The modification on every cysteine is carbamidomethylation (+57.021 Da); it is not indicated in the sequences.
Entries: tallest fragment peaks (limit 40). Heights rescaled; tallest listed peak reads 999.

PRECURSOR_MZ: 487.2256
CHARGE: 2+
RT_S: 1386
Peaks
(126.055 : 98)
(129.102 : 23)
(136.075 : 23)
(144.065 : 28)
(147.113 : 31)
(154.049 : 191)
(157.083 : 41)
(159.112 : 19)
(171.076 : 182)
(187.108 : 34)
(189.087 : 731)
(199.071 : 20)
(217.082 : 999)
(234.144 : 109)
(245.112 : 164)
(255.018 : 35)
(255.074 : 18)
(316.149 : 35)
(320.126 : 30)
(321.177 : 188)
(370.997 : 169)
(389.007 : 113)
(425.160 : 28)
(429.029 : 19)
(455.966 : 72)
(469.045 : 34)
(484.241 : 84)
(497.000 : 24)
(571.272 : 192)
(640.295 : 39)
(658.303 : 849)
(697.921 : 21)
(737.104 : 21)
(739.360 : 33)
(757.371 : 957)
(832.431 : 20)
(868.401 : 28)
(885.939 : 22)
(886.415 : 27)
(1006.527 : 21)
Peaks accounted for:
- y1-H2O, 129.10
- imm Y, 136.08
- y1, 147.11
- internal VS-CO, 159.11
- internal VS, 187.11
- a2, 189.09
- b2-H2O, 199.07
- b2, 217.08
- y2, 234.14
- b3, 316.15
- y3, 321.18
- y4, 484.24
- y5, 571.27
- y6-H2O, 640.30
- y6, 658.30
- y7-H2O, 739.36
- y7, 757.37
- y8-H2O, 868.40
- y8, 886.42
Ranking:
- SEVSSYSSK (confidence 99%)
Mods: none
Molecular formula: C40H64N10O18
Backbone bonds with an ion: 8 of 8
Neutral mass: 972.437 Da

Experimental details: The biological material was derived from Homo sapiens. The fragmentation method was HCD.